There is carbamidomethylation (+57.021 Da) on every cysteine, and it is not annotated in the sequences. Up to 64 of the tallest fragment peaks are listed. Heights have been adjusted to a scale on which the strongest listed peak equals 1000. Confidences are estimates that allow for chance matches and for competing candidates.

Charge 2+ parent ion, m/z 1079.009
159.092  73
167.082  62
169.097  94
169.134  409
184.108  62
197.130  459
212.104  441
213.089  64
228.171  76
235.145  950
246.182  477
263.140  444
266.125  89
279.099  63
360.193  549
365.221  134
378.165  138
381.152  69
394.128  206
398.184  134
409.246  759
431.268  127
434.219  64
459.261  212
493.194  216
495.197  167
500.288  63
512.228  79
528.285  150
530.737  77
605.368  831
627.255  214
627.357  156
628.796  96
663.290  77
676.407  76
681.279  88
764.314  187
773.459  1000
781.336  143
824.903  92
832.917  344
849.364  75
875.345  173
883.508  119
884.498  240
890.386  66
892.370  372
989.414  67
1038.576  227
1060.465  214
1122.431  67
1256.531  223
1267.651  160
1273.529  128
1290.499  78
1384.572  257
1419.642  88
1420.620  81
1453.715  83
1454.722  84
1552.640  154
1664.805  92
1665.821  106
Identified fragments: y2 +VK (246.182); y3 +Y (409.246); y5 +PV (605.368); y6 +A (676.407); y7 +P (773.459); y9 +HQ (1038.576); y11 +ND (1267.651); y12 +W (1453.715); y14²⁺ +PN (832.917); b2 +VY (263.140); b3 +D (378.165); b4 +D (493.194); b11 (1384.572); b13 +PA (1552.640); y2-H2O (228.171); y8-NH3 (884.498); a2 (235.145); int. PA (169.097); int. PV-CO (169.134); int. PN-CO (184.108); int. PV (197.130); int. PN (212.104); int. DP (213.089); int. HQ (266.125); int. YD (279.099); int. PVY (360.193); int. PAPV (365.221); int. DHQ (381.152); int. YDD (394.128); int. PNW (398.184); int. HQPA (434.219); int. PVYV (459.261); int. NDHQ (495.197); int. PNWN (512.228); int. PAPVY (528.285); int. PNWND (627.255); int. PAPVYV (627.357); int. PNWNDH (764.314); Imm-W (159.092); y12+i (1454.722)
ID: VYDDPNWNDHQPAPVYVK (confidence 99%)
Mods: none; Chemical formula: C99H137N25O30; Calculated mass: 2155.9963 Da; Bond coverage: 11 of 17; Measured neutral mass: 2156.003 Da; Order taken from the database: V1-Y2, P5-N6, N8-D9, H10-Q11, P14-V15, V17-K18

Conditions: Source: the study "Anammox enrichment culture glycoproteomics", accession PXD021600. The study covers Candidatus Kuenenia stuttgartensis and Candidatus Brocadia sapporoensis. The protease here was trypsin. Recorded with HCD fragmentation (instrument: Q Exactive).